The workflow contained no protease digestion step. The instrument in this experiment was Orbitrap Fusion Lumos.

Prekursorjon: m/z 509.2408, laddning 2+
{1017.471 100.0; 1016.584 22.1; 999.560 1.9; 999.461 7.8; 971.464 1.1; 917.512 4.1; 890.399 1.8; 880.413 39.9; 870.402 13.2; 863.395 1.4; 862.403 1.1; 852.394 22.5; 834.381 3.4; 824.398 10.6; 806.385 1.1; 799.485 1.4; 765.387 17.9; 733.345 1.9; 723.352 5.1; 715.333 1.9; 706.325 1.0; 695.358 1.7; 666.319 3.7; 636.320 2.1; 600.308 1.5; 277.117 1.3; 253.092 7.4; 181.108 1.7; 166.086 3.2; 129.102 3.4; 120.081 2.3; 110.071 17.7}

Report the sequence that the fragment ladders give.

Given a precursor m/z of 509.2408 and a charge of 2+, the neutral mass equals 1016.467 Da.

y ions: C-terminus first, starting mass water plus a proton (19.018):
y1 166.086: +147.068 = F
y(n) 666.319: +500.233 = residues not identified by this step
y(n) 765.387: +99.068 = V
y(n) 880.413: +115.026 = D
From: last y ion; to: whole peptide (MH+); difference: 137.06 = H

b-ion series, N-terminus onward, starting at 1.007 (a proton):
b2 253.092: +252.085 = maybe D + H; order not shown
b(n) 636.320: +383.228 = residues not identified by this step
b(n) 723.352: +87.032 = S
b(n) 852.394: +129.042 = E
Mass difference, last b ion to MH+ minus H2O: 147.07 = F

Given the precursor mass, the b ion at 636.320 and the y ion at 666.319 break bonds that are 284.16 apart: maybe Q + R; order not shown

These singly charged ions give only part of the sequence: HDV{284.16}SEF.

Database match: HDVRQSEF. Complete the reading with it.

284.16 = RQ (calculated 284.160)
The whole peptide comes to 1016.468 Da, against 1016.467 measured.

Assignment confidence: 99%
Peaks accounted for: 1017.471 (precursor), 880.413 (y7), 852.394 (b7), 765.387 (y6), 110.071 (imm H), 824.398 (a7), 253.092 (b2), 723.352 (b6), 666.319 (y5), 834.381 (b7-18), 166.086 (y1), 120.081 (imm F), 636.320 (b5), 695.358 (a6), 863.395 (y7-17), 277.117 (y2-18), 862.403 (y7-18), 706.325 (b6-17)